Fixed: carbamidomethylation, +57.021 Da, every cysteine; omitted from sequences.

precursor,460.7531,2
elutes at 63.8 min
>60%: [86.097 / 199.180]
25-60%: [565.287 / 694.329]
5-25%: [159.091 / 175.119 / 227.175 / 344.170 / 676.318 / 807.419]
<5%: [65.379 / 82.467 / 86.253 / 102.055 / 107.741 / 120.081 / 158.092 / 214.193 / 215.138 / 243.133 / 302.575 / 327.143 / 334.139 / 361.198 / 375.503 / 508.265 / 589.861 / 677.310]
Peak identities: [(86.097, "Imm-L/I"), (102.055, "Imm-E"), (120.081, "Imm-F"), (158.092, "y1-NH3+"), (159.091, "Imm-W"), (175.119, "y1+"), (199.180, "a2+"), (215.138, "internal LE-CO"), (227.175, "b2+"), (243.133, "internal LE"), (334.139, "internal EGF"), (344.170, "y2-NH3+"), (361.198, "y2+"), (508.265, "y3+"), (565.287, "y4+"), (676.318, "y5-H2O+"), (677.310, "y5-NH3+"), (694.329, "y5+"), (807.419, "y6+")]
Best hit: LLEGFWR
Confidence: 99%
Modifications: none | Elemental formula: C45H65N11O10 | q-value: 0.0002 | Source protein: Xylulose 5-phosphate/Fructose 6-phosphate phosphoketolase N-terminal domain-containing protein (ASPBRDRAFT_137379, A0A1L9U589) | Organism: Aspergillus brasiliensis | Neutral mass: 919.492 Da | Residues the ladder does not order: none

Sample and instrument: Sample source (organism): Aspergillus brasiliensis CBS 101740. Shotgun proteomics compared Aspergillus brasiliensis conidia exposed to a high-fluence pulsed-light treatment (xenon lamp) with untreated conidia, to assess molecular alterations such as oxidative damage. Four biological replicates per condition, label-free. Recorded for this sample: strain: CBS 101740; material: conidia; treatment: untreated control; dose: 0 J/cm2. The digest was prepared with trypsin. Run on Q Exactive HF.